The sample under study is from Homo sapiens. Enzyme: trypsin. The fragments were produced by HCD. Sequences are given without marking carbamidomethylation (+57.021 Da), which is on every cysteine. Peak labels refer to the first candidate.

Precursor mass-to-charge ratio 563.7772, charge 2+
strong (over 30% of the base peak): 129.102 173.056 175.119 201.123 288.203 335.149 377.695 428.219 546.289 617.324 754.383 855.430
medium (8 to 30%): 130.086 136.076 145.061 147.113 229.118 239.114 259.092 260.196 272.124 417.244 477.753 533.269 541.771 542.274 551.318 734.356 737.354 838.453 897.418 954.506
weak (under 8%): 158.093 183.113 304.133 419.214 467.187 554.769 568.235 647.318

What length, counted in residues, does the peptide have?
Peptide length = 9 residues.

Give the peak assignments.
145.061 a1; 158.093 y1-17; 173.056 b1; 175.119 y1; 183.113 VT-18 internal; 201.123 VT internal; 239.114 TH internal; 259.092 EE internal; 272.124 b2; 288.203 y2; 377.695 y6^2; 417.244 y3; 419.214 y7-18^2; 428.219 y7^2; 467.187 HAEE internal; 477.753 y8^2; 546.289 y4; 554.769 precursor-18^2; 617.324 y5; 737.354 y6-17; 754.383 y6; 855.430 y7; 954.506 y8

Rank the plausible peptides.
[Carbamyl]-EVTHAEEIR
Confidence in the match: high, 99%
Not ruled out: none

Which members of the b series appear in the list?
b1 and b2.

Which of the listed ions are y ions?
y1, y2, y3, y4, y5, y6, y7 and y8.

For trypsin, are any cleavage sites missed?
Count: 0.

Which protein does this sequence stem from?
Oxysterol-binding protein-related protein 1 (OSBPL1A, Q9BXW6), residues 119 to 127.